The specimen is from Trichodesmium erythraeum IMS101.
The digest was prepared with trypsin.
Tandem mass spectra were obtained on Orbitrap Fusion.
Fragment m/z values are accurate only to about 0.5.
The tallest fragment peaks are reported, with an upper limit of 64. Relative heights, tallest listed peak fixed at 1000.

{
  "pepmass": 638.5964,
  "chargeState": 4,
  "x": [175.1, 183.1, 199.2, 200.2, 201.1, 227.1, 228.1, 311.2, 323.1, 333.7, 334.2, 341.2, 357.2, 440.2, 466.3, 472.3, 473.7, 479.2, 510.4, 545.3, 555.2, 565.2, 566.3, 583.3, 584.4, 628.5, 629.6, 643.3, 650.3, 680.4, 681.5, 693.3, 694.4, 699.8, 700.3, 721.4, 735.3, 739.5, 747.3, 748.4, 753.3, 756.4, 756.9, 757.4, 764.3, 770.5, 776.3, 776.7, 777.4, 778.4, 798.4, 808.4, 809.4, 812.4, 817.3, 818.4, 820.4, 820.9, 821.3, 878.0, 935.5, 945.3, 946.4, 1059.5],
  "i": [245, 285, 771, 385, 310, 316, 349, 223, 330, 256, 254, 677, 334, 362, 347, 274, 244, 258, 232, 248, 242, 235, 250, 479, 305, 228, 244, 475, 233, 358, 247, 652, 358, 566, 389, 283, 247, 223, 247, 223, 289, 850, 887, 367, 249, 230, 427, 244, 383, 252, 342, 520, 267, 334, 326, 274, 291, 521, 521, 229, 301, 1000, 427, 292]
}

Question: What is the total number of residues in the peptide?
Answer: Peptide length = 21 residues.

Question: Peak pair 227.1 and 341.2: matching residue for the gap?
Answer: The residue mass of asparagine (N) is 114.0, which matches the gap of 114.1.

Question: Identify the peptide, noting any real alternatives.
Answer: IINNQTNLELLNLLHDFRENK, probability 0.99

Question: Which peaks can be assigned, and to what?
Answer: y(7) = 945.3 | y(12)++ = 756.9 | a(2) = 199.2 | b(3) = 341.2 | y(5) = 693.3 | y(11)++ = 699.8 | y(13)++ = 820.9 | y(6) = 808.4 | b(5) = 583.3 | y(10)++ = 643.3 | y(7) iso1 = 946.4 | y(5) iso1 = 694.4 | b(7) = 798.4 | b(3)-H2O = 323.1 | b(2) = 227.1 | y(6) iso1 = 809.4 | b(5)-NH3 = 566.3 | b(13)++ or y(12)-H2O++ = 747.3 | a(5) = 555.2 | b(5)-H2O = 565.2

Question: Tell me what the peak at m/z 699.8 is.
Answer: The identity of the m/z 699.8 peak is y(11)++: the last 11 residues (LNLLHDFRENK), charge 2+.